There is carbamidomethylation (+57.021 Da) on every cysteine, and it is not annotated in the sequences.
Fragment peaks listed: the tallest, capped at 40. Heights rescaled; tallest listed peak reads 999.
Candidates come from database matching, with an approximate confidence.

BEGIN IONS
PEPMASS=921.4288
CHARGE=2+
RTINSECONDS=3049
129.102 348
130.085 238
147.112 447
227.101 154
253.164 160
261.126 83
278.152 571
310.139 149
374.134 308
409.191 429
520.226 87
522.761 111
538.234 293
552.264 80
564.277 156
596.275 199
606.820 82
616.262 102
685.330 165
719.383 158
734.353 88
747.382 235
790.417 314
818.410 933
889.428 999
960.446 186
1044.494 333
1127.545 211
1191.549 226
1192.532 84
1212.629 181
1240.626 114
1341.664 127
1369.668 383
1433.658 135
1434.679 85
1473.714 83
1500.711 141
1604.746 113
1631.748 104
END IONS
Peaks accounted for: {"147.112": "y1", "278.152": "y2", "409.191": "y3", "538.234": "y4", "747.382": "b6", "818.410": "b7", "1044.494": "b9", "522.761": "b9++", "1191.549": "b10", "596.275": "b10++", "1433.658": "b12", "129.102": "y1-H2O", "130.085": "y1-NH3", "261.126": "y2-NH3", "520.226": "y4-H2O", "734.353": "y6-CH4SO", "960.446": "y8-CH4SO", "253.164": "b2-NH3", "1127.545": "b10-CH4SO", "1240.626": "b11-CH4SO", "1369.668": "b12-CH4SO", "1500.711": "b13-CH4SO", "1631.748": "b14-CH4SO", "719.383": "a6", "790.417": "a7", "889.428": "precursor-CH4SO++", "227.101": "int(PE)", "374.134": "int(PEM[Oxidation])", "616.262": "int(PEM[Oxidation]IE)"}
Potential peptides:
#1 LREQGYAPEM[Oxidation]IEMMK (99%)
Mods: oxidation on M10; Calculated monoisotopic mass: 1840.8522 Da; Error: -4.9 ppm; Bond coverage: 8 of 14; Order not fixed by the main ion series: L1-Y6, P8-E9

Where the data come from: Source organism: Nitrospira moscoviensis. Sample conditions: run type: fraction series; strain: M-1; genome: NZ_CP011801.1; material: cells; medium: NOB mineral salts medium with nitrite; setting: membrane bioreactor, steady state; extract: soluble protein fraction, high pH reversed-phase fractionated; fraction: high pH fraction 4. The peptides come from proteins digested with trypsin. Recorded on Q Exactive.